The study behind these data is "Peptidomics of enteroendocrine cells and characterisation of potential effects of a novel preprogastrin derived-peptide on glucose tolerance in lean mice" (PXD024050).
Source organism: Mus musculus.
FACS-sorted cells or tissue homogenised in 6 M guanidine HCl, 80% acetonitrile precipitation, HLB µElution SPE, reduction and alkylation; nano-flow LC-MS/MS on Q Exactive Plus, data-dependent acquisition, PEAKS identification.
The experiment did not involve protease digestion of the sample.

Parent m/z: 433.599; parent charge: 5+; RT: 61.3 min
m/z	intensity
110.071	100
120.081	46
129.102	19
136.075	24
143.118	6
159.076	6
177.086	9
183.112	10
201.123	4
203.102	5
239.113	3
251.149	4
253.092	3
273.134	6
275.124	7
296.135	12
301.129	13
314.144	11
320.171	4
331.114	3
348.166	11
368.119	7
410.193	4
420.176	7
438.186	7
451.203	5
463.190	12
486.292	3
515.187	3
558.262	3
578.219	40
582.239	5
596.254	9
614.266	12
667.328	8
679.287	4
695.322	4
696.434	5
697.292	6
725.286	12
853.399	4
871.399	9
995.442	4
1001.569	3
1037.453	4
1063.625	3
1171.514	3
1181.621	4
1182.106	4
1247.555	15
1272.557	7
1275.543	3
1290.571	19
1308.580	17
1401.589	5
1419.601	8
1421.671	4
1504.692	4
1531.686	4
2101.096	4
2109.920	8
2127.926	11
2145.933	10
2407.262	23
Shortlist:
* EVHDDFLHYHSGIYHHTG	0.90
Elemental formula: C98H130N28O29; Share of listed intensity explained: 67%; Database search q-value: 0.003; Protein's organism: Mus musculus; Stretches of unproven order: E1-F6, Y9-H10, S11-I13, T17-G18
Fragment assignments:
| m/z | ion |
|---|---|
| 110.07 | immonium H |
| 120.08 | immonium F |
| 136.08 | immonium Y |
| 159.08 | y2-H2O |
| 177.09 | y2 |
| 201.12 | a2 |
| 239.11 | int(HT) |
| 251.15 | int(LH) |
| 253.09 | int(HD) |
| 273.13 | int(HY-CO) |
| 275.12 | int(HH) |
| 296.14 | y3-H2O |
| 301.13 | int(HY) |
| 314.14 | y3 |
| 348.17 | b3-H2O |
| 368.12 | int(HDD) |
| 438.19 | int(HYH) |
| 451.20 | y4 |
| 463.19 | b4-H2O |
| 515.19 | int(HDDF) |
| 578.22 | b5-H2O |
| 596.25 | y5-H2O |
| 614.27 | y5 |
| 725.29 | b6-H2O |
| 853.40 | y8-H2O |
| 871.40 | y8 |
| 1171.51 | y10 |
| 1275.54 | b10-H2O |
| 1290.57 | y11-H2O |
| 1308.58 | y11 |
| 1419.60 | b12-H2O |
| 1421.67 | y12 |